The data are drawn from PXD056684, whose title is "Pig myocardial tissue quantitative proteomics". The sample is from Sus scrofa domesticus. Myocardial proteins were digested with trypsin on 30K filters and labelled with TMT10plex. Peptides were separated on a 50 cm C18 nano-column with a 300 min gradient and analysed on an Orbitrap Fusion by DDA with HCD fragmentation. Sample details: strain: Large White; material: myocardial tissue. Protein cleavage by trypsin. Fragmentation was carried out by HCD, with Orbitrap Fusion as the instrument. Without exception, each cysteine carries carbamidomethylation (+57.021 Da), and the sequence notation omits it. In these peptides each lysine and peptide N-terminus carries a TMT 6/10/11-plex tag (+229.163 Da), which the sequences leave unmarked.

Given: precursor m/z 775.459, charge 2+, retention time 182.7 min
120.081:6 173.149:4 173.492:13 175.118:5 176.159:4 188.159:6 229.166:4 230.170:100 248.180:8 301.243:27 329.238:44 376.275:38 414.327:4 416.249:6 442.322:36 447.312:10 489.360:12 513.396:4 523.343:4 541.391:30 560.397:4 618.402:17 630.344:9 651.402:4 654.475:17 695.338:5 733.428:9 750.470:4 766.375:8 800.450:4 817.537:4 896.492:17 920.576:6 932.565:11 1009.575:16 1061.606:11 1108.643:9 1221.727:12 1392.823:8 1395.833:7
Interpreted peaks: [(120.081, "immonium F"), (230.170, "tag ion"), (376.275, "y_1"), (416.249, "b_1"), (523.343, "y_2"), (630.344, "b_3"), (651.402, "y_3"), (750.470, "y_4"), (800.450, "b_5"), (920.576, "y_6")]
Candidates:
* WVDGIVQFK - 99%
Chemical formula: C69[13C]8H118N14[15N]2O17 | Calculated monoisotopic mass: 1548.9070 Da | Share of listed intensity explained: 33% | Backbone bonds with an ion: 6 of 8 | Observed mass: 1548.903 Da | Order not shown by the fragments: V2-D3, G4-I5